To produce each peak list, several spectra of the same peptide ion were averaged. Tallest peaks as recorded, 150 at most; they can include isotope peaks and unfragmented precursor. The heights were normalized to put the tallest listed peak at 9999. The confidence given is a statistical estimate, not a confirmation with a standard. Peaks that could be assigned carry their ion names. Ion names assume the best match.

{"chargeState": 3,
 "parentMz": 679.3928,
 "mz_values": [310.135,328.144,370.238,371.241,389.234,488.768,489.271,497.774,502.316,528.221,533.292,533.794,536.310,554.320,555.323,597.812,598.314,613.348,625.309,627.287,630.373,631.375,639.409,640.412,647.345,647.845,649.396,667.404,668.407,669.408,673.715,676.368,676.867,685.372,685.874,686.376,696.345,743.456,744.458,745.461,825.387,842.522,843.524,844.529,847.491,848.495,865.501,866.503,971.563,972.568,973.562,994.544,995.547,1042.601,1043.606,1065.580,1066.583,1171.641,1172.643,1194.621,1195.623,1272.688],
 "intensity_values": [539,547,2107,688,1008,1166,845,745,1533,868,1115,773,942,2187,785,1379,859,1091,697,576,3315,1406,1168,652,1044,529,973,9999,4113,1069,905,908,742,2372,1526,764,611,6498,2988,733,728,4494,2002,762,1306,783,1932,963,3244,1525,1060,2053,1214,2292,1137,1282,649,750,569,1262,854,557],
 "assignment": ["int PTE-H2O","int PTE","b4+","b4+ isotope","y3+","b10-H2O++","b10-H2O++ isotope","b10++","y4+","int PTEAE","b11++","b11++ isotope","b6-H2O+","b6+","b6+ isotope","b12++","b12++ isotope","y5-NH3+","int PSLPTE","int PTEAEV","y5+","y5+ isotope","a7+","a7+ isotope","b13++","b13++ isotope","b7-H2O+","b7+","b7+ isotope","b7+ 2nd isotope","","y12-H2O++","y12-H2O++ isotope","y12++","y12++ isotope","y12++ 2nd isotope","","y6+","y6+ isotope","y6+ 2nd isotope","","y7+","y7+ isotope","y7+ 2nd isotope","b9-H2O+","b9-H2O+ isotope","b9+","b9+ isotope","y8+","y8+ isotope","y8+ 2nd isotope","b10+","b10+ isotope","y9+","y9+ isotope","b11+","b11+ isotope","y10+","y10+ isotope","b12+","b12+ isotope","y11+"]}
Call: KGAIPSLPTEAEVLQLIEK
How sure: high, 99%
Formula: C92H158N22O29
Intensity explained: 98%
Protein match: Fructokinase-1 (FRK1, Q6XZ79)

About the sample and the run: The sample derives from Zea mays. MS/MS fragmentation: CID.